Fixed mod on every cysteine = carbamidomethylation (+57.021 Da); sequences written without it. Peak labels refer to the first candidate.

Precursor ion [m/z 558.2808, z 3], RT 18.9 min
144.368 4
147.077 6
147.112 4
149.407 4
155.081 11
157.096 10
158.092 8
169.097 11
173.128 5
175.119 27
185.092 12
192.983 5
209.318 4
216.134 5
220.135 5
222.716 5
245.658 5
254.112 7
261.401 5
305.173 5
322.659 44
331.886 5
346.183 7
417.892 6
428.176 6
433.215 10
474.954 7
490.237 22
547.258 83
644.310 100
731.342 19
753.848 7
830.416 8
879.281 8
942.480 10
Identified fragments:
175.119,y1
346.183,y4
433.215,y5
490.237,y6
547.258,y7
644.310,y8
322.659,y8^2
731.342,y9
216.134,b2
157.096,b3^2
942.480,b10
158.092,y1-NH3
155.081,internal PG
169.097,internal PA
185.092,internal PS
Peptide matches:
* SKPAPSSSSLSPGGSGGGR, probability 99%
Mods: none; Chemical formula: C67H113N23O27; Monoisotopic mass: 1671.8176 Da; Precursor mass error: +1.8 ppm; Cleavages seen: 9 of 18; From protein: Ubiquitin-like domain-containing protein (MMYC01_201387, A0A175WE98); Precursor neutral mass: 1671.821 Da; Specificity: one end was not made by the enzyme; Order not shown by the fragments: S1-K2, A4-L10

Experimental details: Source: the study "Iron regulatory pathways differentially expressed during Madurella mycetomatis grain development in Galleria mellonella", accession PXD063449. The sample is from Madurella mycetomatis. Recorded for this sample: strain: MM55; material: mycelia; treatment: iron limitation; time: 7 days; medium: iron-deplete yeast nitrogen base with glucose and glutamine, pH 6.5; extract: SDS lysate, FASP tryptic digest. Enzyme: trypsin. Acquisition: HCD on Q Exactive.